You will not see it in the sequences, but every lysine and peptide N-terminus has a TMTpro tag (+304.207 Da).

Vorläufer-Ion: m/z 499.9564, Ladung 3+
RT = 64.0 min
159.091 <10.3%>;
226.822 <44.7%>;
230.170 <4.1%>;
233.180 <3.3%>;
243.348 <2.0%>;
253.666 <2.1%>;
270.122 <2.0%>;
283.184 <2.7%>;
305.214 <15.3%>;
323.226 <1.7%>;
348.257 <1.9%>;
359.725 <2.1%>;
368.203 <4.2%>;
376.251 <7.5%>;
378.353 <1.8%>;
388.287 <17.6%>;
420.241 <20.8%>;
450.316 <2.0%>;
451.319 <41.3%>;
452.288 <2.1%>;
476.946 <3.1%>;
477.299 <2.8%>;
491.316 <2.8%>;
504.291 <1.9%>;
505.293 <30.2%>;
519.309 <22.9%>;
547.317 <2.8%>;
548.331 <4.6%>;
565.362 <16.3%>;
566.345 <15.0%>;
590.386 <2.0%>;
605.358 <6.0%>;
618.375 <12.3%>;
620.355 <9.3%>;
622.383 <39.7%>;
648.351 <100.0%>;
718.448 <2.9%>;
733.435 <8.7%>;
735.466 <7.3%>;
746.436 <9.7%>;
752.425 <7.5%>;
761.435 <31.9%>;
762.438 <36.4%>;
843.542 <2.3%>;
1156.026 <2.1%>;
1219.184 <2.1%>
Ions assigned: 451.319: y1 | 566.345: y2 | 752.425: y3 | 376.251: b1 | 505.293: b2 | 618.375: b3 | 746.436: b4 | 548.331: y2-H2O | 368.203: y3-NH3^2+ | 348.257: a1 | 477.299: a2 | 590.386: a3 | 159.091: immonium W | 305.214: intact tag
Possible peptides:
#1 AELQWDK, probability 70%
#2 AEIQWDK, probability 30%
Mass alone cannot separate the I and L versions.
Probably co-isolated: DVEILGNK/3 at m/z 499.30, with 519.309: b2 | 565.362: y2 | 622.383: y3 | 648.351: b3 | 735.466: y4 | 761.435: b4

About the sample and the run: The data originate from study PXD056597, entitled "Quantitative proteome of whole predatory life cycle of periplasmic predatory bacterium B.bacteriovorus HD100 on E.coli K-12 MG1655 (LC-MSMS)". The sample material stems from Bdellovibrio bacteriovorus HD100. Recorded for this sample: strain: HD100 and K-12 MG1655; material: cell pellet; genotype: wild type; medium: Ca/HEPES buffer. The protein sample was treated with trypsin for digestion. MS instrument: Orbitrap Fusion Lumos.